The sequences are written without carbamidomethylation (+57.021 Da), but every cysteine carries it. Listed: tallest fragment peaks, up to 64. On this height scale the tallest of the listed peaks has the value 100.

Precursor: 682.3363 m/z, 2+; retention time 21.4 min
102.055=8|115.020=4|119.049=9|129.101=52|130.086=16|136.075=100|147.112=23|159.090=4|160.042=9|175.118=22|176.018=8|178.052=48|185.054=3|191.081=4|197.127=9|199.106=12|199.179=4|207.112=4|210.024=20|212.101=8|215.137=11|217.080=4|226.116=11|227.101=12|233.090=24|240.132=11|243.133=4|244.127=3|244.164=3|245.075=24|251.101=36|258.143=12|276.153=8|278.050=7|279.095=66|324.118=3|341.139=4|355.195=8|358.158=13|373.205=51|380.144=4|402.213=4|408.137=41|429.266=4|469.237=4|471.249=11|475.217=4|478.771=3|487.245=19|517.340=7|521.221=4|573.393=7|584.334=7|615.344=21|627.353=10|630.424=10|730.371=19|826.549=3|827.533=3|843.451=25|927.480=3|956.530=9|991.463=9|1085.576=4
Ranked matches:
1. YDELLDKNPEK (confident)
Modifications: none; Formula: C60H94N14O22; Calculated monoisotopic mass: 1362.6667 Da; Precursor mass error: -6.3 ppm; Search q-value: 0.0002
Fragment annotation: {"102.055": "immonium E", "129.101": "y1-H2O+", "130.086": "y1-NH3+", "136.075": "immonium Y", "147.112": "y1+", "199.106": "int. PE-CO", "212.101": "int. NP", "215.137": "int. EL-CO", "217.080": "int. DE-CO", "227.101": "int. PE", "243.133": "int. EL", "244.127": "int. DK", "245.075": "int. DE", "251.101": "a2+", "258.143": "y2-H2O+", "276.153": "y2+", "279.095": "b2+", "355.195": "y3-H2O+", "358.158": "int. DEL", "373.205": "y3+", "380.144": "a3+", "408.137": "b3+", "469.237": "y4-H2O+", "478.771": "y8++", "487.245": "y4+", "521.221": "b4+", "615.344": "y5+", "730.371": "y6+", "843.451": "y7+", "956.530": "y8+", "991.463": "b8+", "1085.576": "y9+"}

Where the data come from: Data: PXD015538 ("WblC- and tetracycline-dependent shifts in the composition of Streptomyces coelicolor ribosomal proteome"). The sample under study is from Streptomyces coelicolor A3(2). Digestion enzyme: trypsin. MS2 spectra: HCD, acquired on Q Exactive.